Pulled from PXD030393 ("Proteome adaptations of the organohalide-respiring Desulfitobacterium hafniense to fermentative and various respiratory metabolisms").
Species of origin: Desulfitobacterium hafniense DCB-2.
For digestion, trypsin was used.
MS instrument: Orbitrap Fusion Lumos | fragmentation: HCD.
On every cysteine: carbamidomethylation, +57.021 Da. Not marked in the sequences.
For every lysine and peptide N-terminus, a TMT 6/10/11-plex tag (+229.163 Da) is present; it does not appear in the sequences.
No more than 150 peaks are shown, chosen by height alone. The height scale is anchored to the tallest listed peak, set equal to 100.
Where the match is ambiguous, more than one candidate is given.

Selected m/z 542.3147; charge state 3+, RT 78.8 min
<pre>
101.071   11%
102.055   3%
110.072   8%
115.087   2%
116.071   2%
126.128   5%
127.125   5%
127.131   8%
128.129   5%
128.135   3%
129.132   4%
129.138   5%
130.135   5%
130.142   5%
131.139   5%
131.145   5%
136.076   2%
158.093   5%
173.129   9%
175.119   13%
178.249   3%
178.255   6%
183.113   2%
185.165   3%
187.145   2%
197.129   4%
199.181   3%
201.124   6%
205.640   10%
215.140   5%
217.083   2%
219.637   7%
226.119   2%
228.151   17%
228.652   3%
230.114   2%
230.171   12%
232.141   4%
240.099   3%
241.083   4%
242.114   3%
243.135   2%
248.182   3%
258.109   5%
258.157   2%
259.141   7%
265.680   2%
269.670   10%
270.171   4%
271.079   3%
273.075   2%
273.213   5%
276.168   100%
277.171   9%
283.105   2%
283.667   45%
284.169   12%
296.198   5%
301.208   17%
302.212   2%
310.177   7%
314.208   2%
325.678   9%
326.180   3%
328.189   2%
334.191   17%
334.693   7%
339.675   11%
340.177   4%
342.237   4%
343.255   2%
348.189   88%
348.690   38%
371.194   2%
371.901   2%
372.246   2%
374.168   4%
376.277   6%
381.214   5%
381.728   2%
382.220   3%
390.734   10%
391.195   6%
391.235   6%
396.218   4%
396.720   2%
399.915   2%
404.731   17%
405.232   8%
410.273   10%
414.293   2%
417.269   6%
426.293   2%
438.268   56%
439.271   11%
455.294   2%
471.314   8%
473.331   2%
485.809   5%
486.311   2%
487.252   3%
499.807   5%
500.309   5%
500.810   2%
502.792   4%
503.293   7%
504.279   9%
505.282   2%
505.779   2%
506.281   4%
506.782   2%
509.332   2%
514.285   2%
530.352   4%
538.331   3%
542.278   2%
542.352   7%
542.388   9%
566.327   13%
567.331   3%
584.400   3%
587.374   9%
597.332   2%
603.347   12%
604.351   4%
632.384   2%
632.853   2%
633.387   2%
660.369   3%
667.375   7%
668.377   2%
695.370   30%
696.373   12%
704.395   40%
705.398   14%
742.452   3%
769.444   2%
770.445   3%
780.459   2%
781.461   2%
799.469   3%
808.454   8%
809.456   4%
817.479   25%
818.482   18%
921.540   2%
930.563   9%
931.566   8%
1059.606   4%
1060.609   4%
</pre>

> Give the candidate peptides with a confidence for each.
{"AHQEILTVIDTR": "99%"}

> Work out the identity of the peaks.
101.071 is immonium Q, 102.055 is immonium E, 110.072 is immonium H, 126.128 is reporter, 127.125 is reporter, 127.131 is reporter, 128.129 is reporter, 128.135 is reporter, 129.132 is reporter, 129.138 is reporter, 130.135 is reporter, 130.142 is reporter, 131.139 is reporter, 131.145 is reporter, 158.093 is y1-NH3, 173.129 is internal TV-CO, 175.119 is y1, 183.113 is internal TV-H2O, 187.145 is internal LT-CO, 197.129 is internal LT-H2O, 201.124 is internal TV, 215.140 is internal LT, 217.083 is internal DT, 219.637 is b2++, 230.114 is internal QE-CO, 230.171 is tag ion, 240.099 is internal QE-H2O, 243.135 is internal EI, 258.109 is internal QE, 258.157 is y2-H2O, 259.141 is y2-NH3, 273.213 is a1, 276.168 is y2, 277.171 is y2 M+1, 283.667 is b3++, 284.169 is b3++ M+1, 296.198 is internal LTV-H2O, 301.208 is b1, 302.212 is b1 M+1, 314.208 is internal LTV, 328.189 is internal VID, 339.675 is b4-NH3++, 340.177 is b4-NH3++ M+1, 348.189 is b4++, 348.690 is b4++ M+1, 371.194 is internal QEI, 374.168 is y3-NH3, 391.195 is y3, 396.218 is b5-NH3++, 396.720 is b5-NH3++ M+1, 404.731 is b5++, 405.232 is b5++ M+1, 410.273 is a2, 438.268 is b2, 439.271 is b2 M+1, 487.252 is y4-NH3, 502.792 is b7-H2O++, 504.279 is y4, 505.282 is y4 M+1, 538.331 is a3, 566.327 is b3, 567.331 is b3 M+1, 603.347 is y5, 604.351 is y5 M+1, 667.375 is a4, 668.377 is a4 M+1, 695.370 is b4, 696.373 is b4 M+1, 704.395 is y6, 705.398 is y6 M+1, 780.459 is a5, 781.461 is a5 M+1, 799.469 is y7-H2O, 808.454 is b5, 809.456 is b5 M+1, 817.479 is y7, 818.482 is y7 M+1, 921.540 is b6, 930.563 is y8, 931.566 is y8 M+1, 1059.606 is y9, 1060.609 is y9 M+1

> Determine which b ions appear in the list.
b1, b2, b3, b4, b5 and b6.

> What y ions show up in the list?
y1, y2, y3, y4, y5, y6, y7, y8 and y9.

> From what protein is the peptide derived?
Uncharacterized protein (Dhaf_1084, B8FZS0), residues 138 to 149.